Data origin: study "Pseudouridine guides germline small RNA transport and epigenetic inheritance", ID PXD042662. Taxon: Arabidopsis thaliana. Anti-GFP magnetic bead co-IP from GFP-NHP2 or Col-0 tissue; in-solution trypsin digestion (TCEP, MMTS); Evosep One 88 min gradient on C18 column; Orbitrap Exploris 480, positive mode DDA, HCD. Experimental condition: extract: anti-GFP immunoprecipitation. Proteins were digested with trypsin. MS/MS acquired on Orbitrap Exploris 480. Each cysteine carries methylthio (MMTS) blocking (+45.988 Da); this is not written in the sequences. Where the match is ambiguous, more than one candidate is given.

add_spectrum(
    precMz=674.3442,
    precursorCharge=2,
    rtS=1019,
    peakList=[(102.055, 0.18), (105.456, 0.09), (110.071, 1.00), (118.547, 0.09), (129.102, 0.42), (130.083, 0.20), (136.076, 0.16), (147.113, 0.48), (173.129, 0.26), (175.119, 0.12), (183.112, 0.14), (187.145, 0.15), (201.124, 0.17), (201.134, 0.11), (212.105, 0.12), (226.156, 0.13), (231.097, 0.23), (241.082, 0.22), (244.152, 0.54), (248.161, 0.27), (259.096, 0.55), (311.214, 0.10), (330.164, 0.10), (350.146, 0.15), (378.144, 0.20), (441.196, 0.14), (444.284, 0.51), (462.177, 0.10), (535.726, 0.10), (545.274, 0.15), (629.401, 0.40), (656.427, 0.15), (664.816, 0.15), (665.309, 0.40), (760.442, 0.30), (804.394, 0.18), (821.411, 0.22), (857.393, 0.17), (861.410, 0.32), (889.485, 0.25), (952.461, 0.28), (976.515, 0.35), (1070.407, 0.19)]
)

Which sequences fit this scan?
EELSEMGKPVTK, 99%

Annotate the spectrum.
147.11  y1
248.16  y2
444.28  y4
629.40  y6
760.44  y7
889.49  y8
976.52  y9
259.10  b2
129.10  y1-H2O
241.08  b2-H2O
441.20  b4-H2O
102.06  a1
231.10  a2

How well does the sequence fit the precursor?
The mass error is -1.0 ppm, as the calculated m/z is 674.3449.

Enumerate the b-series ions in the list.
b2.

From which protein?
PWWP domain-containing protein 3 (PDP3, Q9FNE4), residues 683 to 694 (shared; other genes: 4).